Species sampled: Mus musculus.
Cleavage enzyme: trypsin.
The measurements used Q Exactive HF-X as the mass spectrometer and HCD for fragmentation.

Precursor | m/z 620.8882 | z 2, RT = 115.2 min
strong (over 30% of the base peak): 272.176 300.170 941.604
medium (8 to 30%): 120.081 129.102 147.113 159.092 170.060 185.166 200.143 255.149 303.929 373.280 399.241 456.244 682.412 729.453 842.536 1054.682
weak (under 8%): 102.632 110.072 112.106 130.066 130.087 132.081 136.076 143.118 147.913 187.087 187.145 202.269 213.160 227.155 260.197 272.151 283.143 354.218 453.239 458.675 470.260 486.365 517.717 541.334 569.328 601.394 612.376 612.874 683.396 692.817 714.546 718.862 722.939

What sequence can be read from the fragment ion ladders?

The precursor is at m/z 620.8882, its charge is 2+, and its neutral mass is 1239.762 Da.

y series, reading in from the C-terminus, initial value water plus a proton (19.018):
y1 147.113: +128.095 = K
y2 260.197: +113.084 = L/I
y3 373.280: +113.083 = L/I
y4 486.365: +113.085 = L/I
y5 601.394: +115.029 = D
y6 729.453: +128.059 = Q
y7 842.536: +113.083 = L/I
y8 941.604: +99.068 = V
y9 1054.682: +113.078 = L/I
MH+ exceeds the last y ion by 186.09, corresponding to W

Take a proton (1.007) as the start and read the b series from the N-terminus:
b2 300.170: +299.163 = a gap that fits L/I + W (order open)
b3 399.241: +99.071 = V

Record: peptide WIVLQDILLK, matched; mass 1239.759 Da, calculated. Telling L from I takes more than these masses.

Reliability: confident, 99%
Labelled peaks: a(2) = 272.176 | y(8) = 941.604 | b(2) = 300.170 | y(7) = 842.536 | immonium W = 159.092 | y(1)-H2O = 129.102 | y(6) = 729.453 | y(9) = 1054.682 | y(1) = 147.113 | y(3) = 373.280 | internal IV-CO = 185.166 | b(3) = 399.241 | internal VLQD = 456.244 | y(4) = 486.365 | y(1)-NH3 = 130.087 | y(5) = 601.394 | y(2) = 260.197 | internal IV = 213.160 | internal LQDI = 470.260 | precursor-NH3++ = 612.376